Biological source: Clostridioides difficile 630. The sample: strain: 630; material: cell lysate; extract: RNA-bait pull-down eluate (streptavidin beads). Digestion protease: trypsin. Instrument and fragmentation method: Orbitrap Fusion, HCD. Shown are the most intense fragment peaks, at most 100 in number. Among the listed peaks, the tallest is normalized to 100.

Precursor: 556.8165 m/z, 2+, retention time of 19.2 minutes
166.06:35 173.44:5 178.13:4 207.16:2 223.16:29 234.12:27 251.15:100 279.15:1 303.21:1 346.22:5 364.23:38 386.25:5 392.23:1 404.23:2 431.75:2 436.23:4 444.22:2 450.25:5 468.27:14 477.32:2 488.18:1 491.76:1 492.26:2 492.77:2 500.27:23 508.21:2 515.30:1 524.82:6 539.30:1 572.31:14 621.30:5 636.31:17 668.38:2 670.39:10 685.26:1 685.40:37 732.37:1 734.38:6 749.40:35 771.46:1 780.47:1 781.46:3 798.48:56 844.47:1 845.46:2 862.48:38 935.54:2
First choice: IHILGEM[Oxidation]RK, almost certain
PTMs: oxidation on M7
Calculated monoisotopic mass: 1111.6172 Da
Backbone bonds with an ion: 6 of 8
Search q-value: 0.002
Protein match: Polyribonucleotide nucleotidyltransferase (pnp, Q18BI4)
Organism: Clostridioides difficile
Neutral mass: 1111.618 Da
Order not fixed by the main ion series: G5-E6, R8-K9
Assignments: a2+ = 223.16, b2+ = 251.15, y2+ = 303.21, b3-H2O+ = 346.22, b3+ = 364.23, y3-CH4SO+ = 386.25, y7++ = 431.75, y3+ = 450.25, y8-CH4SO++ = 468.27, b4+ = 477.32, y8-NH3++ = 491.76, y8++ = 500.27, y4-CH4SO+ = 515.30, p-CH4SO++ = 524.82, y5-CH4SO+ = 572.31, y5+ = 636.31, y6-CH4SO+ = 685.40, y6-NH3+ = 732.37, y6+ = 749.40, y7-CH4SO+ = 798.48, y7-H2O+ = 844.47, y7-NH3+ = 845.46, y7+ = 862.48, y8-CH4SO+ = 935.54